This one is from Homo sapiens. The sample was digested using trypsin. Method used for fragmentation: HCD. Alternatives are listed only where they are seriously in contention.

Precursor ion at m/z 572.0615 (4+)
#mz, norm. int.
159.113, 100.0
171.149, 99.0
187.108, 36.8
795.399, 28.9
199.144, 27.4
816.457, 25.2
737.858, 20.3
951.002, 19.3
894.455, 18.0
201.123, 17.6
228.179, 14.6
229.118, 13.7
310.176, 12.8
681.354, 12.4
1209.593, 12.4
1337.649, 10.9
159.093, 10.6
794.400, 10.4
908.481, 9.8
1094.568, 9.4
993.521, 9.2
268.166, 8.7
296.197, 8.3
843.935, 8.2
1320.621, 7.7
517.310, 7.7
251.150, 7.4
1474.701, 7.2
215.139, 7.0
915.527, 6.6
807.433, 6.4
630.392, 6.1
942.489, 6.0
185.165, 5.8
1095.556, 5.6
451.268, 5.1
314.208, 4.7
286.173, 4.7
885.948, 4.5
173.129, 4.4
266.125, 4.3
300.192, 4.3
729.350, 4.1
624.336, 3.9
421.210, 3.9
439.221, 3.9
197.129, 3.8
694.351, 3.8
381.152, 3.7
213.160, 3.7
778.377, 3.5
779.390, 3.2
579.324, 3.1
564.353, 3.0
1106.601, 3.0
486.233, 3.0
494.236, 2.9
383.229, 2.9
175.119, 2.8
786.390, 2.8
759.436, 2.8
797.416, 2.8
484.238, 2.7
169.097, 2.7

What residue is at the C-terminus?
That is lysine (K).

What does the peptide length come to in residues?
Peptide length = 19 residues.

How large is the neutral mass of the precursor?
The neutral mass is 2284.217 Da, from (m/z − 1.00728) × 4.

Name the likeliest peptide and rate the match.
VVSVLTVLHQDWLNGK[+57.0215]EYK
How sure: fairly confident, 90%

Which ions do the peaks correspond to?
310.176 is y_2, 439.221 is y_3, 624.336 is y_4, 681.354 is y_5, 795.399 is y_6, 908.481 is y_7, 1094.568 is y_8, 1209.593 is y_9, 1337.649 is y_10, 1474.701 is y_11, 737.858 is y_11++, 794.400 is y_12++, 843.935 is y_13++, 894.455 is y_14++, 951.002 is y_15++, 199.144 is b_2, 286.173 is b_3, 421.210 is y_3-H2O, 778.377 is y_6-NH3, 1320.621 is y_10-NH3, 729.350 is y_11-NH3++, 885.948 is y_14-NH3++, 942.489 is y_15-NH3++, 268.166 is b_3-H2O, 171.149 is a_2, 159.113 is VS-CO internal, 169.097 is VS-H2O internal, 173.129 is TV-CO internal, 185.165 is VL-CO internal, 187.108 is VS internal, 197.129 is LT-H2O internal, 201.123 is TV internal, 213.160 is VL internal, 215.139 is LT internal, 251.150 is LH internal, 266.125 is HQ internal, 296.197 is VLT-H2O internal, 300.192 is SVL internal, 314.208 is VLT internal, 381.152 is HQD internal, 451.268 is TVLH internal, 486.233 is NGK[+57.0215]E internal, 494.236 is LHQD internal, 159.093 is W immonium

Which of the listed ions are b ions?
b2 and b3.

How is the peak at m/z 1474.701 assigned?
The identity of the m/z 1474.701 peak is y_11: the last 11 residues (HQDWLNGKEYK), charge 1+.

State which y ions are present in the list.
y2, y3, y4, y5, y6, y7, y8, y9, y10, y11, y12, y13, y14 and y15.

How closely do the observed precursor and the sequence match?
m/z calculated: 572.0627. Resulting error: -2.0 ppm.